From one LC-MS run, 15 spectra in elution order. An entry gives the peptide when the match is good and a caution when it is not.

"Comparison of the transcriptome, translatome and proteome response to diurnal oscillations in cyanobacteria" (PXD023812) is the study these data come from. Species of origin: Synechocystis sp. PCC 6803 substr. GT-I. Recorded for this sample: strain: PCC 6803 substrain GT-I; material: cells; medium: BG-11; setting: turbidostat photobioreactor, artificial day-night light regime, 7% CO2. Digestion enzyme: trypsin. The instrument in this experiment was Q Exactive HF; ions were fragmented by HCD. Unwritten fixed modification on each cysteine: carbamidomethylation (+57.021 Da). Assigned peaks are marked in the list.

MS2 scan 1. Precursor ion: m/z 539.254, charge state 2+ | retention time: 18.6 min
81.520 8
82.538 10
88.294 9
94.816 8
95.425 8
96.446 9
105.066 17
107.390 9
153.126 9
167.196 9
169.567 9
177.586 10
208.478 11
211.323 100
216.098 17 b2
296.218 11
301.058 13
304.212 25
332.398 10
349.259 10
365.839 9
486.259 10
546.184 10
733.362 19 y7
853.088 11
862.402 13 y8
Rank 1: SQETGPM(ox)GVR
Reliability: 0.60
Next best: none found

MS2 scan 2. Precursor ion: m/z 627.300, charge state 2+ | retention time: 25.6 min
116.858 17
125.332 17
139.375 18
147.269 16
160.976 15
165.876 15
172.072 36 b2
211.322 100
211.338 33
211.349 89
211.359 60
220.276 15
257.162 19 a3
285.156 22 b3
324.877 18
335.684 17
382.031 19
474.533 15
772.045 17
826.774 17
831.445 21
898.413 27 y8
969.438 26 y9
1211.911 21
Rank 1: GNIAGCYVQSGK
Reliability: 0.90
Next best: none found
Elemental formula: C52H84N16O18S
Backbone bonds with an ion: 3 of 11
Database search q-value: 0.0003
Protein match: Translation initiation factor IF-2 (infB, P72689)

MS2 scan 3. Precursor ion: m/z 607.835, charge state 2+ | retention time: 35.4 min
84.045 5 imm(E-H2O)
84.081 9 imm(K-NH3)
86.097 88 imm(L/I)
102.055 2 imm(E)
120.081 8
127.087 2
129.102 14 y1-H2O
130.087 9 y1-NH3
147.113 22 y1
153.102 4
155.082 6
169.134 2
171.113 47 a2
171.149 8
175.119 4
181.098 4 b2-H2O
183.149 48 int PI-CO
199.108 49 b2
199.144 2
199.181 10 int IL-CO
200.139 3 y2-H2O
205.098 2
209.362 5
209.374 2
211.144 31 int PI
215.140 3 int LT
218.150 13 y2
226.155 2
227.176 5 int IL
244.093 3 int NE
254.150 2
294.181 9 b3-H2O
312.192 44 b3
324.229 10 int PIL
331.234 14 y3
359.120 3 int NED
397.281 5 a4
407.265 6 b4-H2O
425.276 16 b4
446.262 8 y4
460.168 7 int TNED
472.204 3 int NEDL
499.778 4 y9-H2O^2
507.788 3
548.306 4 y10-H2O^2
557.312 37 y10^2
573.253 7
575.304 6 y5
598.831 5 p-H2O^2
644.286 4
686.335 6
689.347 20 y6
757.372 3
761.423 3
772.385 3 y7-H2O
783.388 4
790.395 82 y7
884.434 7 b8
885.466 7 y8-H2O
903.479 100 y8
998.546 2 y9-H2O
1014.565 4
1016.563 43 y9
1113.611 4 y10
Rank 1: TPILTNEDLAK
Reliability: 0.99
Next best: none found
Elemental formula: C53H91N13O19
Backbone bonds with an ion: 10 of 10
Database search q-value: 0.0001
Protein match: Ferredoxin-dependent glutamate synthase 1 (gltB, P55037)

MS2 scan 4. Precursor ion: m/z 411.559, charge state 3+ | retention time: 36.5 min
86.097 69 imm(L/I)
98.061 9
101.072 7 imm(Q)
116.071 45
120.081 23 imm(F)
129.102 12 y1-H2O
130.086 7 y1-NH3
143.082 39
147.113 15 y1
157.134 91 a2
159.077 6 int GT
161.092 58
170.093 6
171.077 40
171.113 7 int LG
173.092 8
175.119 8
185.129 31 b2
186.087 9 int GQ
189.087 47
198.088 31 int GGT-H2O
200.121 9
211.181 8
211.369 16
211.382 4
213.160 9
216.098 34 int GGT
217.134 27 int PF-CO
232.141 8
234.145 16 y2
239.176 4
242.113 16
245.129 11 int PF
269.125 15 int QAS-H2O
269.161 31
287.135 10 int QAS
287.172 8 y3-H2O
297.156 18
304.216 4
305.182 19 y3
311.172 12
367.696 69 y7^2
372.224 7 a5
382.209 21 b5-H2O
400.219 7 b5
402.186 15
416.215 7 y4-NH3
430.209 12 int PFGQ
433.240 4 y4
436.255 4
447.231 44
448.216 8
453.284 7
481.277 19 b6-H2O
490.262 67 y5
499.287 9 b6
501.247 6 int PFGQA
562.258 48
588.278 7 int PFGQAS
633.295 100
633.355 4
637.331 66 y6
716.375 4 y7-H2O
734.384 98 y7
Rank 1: ALGGTVPFGQASK
Reliability: 0.99
Next best: none found
Elemental formula: C55H89N15O17
Backbone bonds with an ion: 9 of 12
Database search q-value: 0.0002
Protein match: Phycobilisome 32.1 kDa linker polypeptide, phycocyanin-associated, rod 1 (cpcC1, P73203)

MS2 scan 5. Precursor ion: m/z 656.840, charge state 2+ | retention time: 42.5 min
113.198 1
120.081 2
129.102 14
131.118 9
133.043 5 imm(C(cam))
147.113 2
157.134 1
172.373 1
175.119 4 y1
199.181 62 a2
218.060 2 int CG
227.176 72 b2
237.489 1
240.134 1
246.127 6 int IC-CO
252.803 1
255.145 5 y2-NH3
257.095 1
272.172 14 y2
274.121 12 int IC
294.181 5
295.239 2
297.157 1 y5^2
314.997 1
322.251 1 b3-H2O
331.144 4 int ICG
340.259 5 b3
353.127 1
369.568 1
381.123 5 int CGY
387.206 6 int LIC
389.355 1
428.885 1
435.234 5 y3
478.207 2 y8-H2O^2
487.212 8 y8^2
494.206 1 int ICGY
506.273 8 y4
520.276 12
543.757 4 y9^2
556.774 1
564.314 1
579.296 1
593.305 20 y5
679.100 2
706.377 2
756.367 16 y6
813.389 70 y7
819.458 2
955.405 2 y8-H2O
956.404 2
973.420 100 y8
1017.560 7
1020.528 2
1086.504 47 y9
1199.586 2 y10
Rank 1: LLICGYSAYPR
Reliability: 0.99
Next best: none found
Elemental formula: C60H93N15O16S
Backbone bonds with an ion: 10 of 10
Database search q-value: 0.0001
Protein match: Serine hydroxymethyltransferase (glyA, P77962)

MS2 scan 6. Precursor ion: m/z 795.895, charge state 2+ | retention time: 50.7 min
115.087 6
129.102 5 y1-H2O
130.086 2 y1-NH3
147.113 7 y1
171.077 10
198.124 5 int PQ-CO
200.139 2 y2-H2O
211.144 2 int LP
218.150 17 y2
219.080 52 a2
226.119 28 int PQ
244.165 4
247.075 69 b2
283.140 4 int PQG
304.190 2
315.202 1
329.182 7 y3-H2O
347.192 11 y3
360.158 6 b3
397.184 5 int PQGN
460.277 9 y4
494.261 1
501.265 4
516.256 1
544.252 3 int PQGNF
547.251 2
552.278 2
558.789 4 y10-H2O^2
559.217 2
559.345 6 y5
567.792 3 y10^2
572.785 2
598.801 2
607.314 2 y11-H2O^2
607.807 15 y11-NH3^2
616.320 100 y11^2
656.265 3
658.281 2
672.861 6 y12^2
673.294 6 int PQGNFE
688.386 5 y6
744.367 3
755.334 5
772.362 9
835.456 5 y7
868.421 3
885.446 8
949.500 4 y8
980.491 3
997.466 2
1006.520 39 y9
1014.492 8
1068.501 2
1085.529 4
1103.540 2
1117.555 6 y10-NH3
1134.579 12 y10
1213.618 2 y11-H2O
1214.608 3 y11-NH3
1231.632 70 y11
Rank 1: DMLPQGNFEVIEAK
Reliability: 0.99
Next best: none found
Elemental formula: C70H111N17O23S
Backbone bonds with an ion: 12 of 13
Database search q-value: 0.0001
Protein match: CheY subfamily (slr2024, P73243)

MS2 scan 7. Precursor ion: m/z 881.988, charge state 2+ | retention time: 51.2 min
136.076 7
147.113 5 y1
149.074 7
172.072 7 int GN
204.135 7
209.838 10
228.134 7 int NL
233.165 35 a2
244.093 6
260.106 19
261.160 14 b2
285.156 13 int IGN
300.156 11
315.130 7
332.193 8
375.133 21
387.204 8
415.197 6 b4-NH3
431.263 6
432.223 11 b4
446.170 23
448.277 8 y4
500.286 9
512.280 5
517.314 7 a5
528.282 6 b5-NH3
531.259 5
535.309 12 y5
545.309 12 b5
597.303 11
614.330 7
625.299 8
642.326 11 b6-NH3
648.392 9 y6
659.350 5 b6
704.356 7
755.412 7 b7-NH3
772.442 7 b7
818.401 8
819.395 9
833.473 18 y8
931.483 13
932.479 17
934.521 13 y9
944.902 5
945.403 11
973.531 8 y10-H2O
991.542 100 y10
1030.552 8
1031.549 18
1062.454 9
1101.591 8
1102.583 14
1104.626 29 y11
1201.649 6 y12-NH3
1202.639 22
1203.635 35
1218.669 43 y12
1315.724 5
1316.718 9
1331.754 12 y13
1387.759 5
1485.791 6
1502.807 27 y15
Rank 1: FIGNLNIGTGQLSSTLK
Reliability: 0.99
Next best: none found
Elemental formula: C78H131N21O25
Backbone bonds with an ion: 11 of 16
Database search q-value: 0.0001
Protein match: Slr1617 protein (slr1617, P72895)
Looks chimeric with: MQDAITAVINSADVQGK (2+), giving y2 204.135, b2 260.106, y3 332.193, b3 375.133, y4 431.263, b4 446.170, y7 704.356, y8 818.401, y9 931.483, y10 1030.552, y11 1101.591, y12 1202.639, y13 1315.724

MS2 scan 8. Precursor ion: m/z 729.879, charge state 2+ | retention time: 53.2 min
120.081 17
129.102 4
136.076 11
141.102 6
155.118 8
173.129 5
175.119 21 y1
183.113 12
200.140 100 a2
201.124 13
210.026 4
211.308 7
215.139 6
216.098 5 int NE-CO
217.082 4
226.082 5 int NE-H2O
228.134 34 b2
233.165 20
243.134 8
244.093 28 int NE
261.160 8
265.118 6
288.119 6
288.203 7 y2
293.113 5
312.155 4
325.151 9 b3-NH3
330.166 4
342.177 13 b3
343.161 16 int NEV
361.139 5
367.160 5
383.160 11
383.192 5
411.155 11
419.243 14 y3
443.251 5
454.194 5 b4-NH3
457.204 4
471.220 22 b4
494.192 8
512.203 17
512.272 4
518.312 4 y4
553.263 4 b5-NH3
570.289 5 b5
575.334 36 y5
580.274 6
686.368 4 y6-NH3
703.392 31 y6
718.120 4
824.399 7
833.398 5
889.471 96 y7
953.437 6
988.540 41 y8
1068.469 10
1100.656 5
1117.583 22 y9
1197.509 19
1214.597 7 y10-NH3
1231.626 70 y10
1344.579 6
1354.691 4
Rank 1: NINEVWQGVMLR
Reliability: 0.99
Next best: none found
Elemental formula: C64H103N19O18S
Backbone bonds with an ion: 10 of 11
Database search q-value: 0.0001
Protein match: Uncharacterized ribonuclease sll1290 (sll1290, P73177)

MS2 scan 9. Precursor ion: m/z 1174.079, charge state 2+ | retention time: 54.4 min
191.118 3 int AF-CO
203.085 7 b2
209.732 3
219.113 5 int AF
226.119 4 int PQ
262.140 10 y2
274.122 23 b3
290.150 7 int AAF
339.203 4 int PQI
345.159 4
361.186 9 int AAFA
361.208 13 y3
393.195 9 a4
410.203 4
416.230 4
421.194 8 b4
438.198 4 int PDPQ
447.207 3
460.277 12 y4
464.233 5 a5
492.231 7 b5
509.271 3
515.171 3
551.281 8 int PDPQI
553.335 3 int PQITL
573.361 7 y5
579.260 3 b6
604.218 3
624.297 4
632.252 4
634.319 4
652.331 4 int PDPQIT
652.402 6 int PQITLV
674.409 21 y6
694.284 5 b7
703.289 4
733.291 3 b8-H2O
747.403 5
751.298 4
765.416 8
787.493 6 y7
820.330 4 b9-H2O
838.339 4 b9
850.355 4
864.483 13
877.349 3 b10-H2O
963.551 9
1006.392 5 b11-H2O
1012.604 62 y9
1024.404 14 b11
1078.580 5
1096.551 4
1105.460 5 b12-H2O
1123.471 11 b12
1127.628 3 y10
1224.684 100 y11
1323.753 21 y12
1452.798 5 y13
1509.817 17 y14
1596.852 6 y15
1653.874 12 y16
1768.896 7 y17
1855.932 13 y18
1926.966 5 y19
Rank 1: MAAFASDGSGEVPDPQITLVVDK
Reliability: 0.99
Next best: none found
Elemental formula: C102H163N25O36S
Backbone bonds with an ion: 19 of 22
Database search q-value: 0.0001
Protein match: Heat shock protein (htpG, P74702)

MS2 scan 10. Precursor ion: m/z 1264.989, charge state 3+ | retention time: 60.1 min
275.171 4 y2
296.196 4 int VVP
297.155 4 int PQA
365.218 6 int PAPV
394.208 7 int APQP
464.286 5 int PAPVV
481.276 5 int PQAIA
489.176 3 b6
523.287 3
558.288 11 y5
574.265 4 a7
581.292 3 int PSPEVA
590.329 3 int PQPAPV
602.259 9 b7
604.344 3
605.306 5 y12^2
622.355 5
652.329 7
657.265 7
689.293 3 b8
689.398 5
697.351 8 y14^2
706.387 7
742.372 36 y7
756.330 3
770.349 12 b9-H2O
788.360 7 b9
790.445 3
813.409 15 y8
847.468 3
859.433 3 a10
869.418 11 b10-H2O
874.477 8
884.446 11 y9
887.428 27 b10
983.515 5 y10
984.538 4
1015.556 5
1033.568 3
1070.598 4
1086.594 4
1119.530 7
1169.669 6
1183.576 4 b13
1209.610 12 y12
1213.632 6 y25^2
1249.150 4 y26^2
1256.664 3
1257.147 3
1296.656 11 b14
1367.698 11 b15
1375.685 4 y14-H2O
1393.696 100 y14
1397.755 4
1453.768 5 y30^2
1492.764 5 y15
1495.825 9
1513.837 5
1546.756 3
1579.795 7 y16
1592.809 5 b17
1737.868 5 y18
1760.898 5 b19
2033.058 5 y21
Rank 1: DGMAGGISVVPQAIAPQPAPVVSASVPSPEVAAPSPADQK
Reliability: 0.99
Next best: none found
Elemental formula: C166H270N44O55S
Backbone bonds with an ion: 21 of 39
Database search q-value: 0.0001
Protein match: Biotin carboxyl carrier protein of acetyl-CoA carboxylase (accB, Q55120)

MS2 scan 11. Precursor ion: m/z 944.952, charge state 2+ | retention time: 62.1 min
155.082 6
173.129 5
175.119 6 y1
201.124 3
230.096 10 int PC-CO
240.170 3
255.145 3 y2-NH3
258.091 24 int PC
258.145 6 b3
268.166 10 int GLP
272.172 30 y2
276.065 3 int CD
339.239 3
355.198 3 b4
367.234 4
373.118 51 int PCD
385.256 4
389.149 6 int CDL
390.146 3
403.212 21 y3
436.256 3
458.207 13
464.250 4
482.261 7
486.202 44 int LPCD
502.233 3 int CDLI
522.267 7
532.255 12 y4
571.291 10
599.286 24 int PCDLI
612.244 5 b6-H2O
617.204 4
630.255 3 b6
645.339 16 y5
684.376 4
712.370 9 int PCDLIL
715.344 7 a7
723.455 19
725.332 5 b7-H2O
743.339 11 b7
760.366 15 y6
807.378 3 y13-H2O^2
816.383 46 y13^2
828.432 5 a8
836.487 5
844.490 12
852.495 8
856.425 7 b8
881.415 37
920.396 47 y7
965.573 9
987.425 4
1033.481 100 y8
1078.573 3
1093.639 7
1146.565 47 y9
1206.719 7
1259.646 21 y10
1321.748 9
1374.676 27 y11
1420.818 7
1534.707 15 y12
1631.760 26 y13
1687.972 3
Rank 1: SGLPCDLILCDIEMPR
Reliability: 0.99
Next best: none found
Elemental formula: C79H133N21O26S3
Backbone bonds with an ion: 13 of 15
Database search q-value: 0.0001
Protein match: histidine kinase (slr0322, Q55527)
Looks chimeric with: TVPGIVDLQLEPQLPIR (2+), giving b2 201.124, y3 385.256, y6 723.455, y7 852.495, y8 965.573, y9 1093.639, y10 1206.719, y11 1321.748, y12 1420.818, y15 1687.972

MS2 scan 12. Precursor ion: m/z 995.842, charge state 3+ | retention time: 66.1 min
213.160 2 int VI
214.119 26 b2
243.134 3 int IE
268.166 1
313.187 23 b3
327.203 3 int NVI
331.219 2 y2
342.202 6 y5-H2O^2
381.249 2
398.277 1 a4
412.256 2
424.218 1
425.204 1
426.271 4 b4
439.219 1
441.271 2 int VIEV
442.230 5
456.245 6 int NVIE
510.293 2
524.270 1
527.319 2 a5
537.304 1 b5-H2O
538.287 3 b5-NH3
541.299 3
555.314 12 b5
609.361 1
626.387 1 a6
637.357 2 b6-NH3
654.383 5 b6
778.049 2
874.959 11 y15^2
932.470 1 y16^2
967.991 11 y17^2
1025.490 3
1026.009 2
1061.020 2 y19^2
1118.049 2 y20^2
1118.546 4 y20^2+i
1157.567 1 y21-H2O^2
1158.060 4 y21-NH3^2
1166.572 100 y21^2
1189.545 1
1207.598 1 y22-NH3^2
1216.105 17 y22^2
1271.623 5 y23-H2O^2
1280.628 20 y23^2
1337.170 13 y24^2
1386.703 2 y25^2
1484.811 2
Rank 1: VNVIEVPNADADAALMAEYIGQQLERR
Reliability: 0.90
Next best: none found
Elemental formula: C128H209N37O43S
Backbone bonds with an ion: 11 of 26
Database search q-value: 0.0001
Protein match: Small ribosomal subunit protein uS3 (rpsC, P73314)

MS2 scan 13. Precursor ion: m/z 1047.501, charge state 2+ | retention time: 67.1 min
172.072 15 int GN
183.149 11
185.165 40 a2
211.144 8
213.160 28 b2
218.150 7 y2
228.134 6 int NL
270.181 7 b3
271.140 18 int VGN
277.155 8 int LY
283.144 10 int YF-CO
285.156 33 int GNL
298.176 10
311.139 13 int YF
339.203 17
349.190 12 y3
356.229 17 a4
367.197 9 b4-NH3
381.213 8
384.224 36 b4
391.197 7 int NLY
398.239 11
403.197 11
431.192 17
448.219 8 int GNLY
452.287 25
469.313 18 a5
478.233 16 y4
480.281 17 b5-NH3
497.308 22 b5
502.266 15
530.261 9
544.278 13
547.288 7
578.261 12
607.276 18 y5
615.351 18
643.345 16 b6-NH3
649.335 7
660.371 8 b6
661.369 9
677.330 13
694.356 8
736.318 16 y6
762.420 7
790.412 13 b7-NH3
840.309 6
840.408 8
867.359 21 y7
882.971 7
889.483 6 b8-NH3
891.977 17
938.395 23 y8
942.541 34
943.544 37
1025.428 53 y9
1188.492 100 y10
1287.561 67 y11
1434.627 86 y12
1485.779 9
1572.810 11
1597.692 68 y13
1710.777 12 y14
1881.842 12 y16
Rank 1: LVGNLYFVYSAMEEEMAK
Reliability: 0.99
Next best: none found
Elemental formula: C95H144N20O29S2
Backbone bonds with an ion: 15 of 17
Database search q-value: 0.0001
Protein match: Heme oxygenase 1 (pbsA1, P72849)

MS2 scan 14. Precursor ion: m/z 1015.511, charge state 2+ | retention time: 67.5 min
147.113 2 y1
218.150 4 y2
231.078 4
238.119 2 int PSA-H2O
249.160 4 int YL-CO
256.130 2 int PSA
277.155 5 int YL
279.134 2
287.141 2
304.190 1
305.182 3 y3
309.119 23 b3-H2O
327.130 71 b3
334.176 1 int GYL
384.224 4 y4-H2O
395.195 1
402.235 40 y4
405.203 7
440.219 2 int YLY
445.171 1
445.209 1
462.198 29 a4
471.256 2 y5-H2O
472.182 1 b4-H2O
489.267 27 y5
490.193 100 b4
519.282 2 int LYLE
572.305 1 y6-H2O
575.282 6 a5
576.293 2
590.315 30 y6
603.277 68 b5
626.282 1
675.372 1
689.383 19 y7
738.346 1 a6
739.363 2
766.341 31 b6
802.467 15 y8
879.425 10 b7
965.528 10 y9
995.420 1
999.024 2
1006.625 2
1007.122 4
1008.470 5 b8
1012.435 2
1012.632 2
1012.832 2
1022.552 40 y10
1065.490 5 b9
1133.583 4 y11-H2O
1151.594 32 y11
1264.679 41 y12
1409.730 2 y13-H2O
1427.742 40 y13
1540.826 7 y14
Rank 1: (pyro)-QSQYLYLEGYLVTSPSAK
Reliability: 0.99
Next best: none found
Elemental formula: C94H140N20O30
Backbone bonds with an ion: 15 of 17
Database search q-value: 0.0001
Protein match: Uncharacterized sugar kinase slr0537 (slr0537, Q55480)

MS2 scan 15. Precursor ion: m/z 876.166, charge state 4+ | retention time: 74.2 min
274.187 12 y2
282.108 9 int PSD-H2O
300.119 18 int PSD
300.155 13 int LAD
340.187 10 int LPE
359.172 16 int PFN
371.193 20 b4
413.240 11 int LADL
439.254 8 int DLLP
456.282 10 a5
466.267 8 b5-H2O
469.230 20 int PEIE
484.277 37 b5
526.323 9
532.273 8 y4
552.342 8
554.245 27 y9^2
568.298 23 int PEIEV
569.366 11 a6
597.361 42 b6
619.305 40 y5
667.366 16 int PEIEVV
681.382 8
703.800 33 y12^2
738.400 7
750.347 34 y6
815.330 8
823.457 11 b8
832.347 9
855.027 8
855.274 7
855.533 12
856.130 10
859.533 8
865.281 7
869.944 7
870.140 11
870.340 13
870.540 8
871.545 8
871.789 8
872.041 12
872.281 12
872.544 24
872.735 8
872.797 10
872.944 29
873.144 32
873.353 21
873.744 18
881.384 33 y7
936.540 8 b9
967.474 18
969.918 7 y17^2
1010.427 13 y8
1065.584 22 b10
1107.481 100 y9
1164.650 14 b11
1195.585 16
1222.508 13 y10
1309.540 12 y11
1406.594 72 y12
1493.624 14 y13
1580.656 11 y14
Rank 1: ALADLLPEIEVVANDPFNSSPSDPEMMSEEVR
Reliability: 0.99
Next best: none found
Elemental formula: C150H237N37O55S2
Backbone bonds with an ion: 20 of 31
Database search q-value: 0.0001
Protein match: Magnesium-chelatase subunit ChlI (chlI, P51634)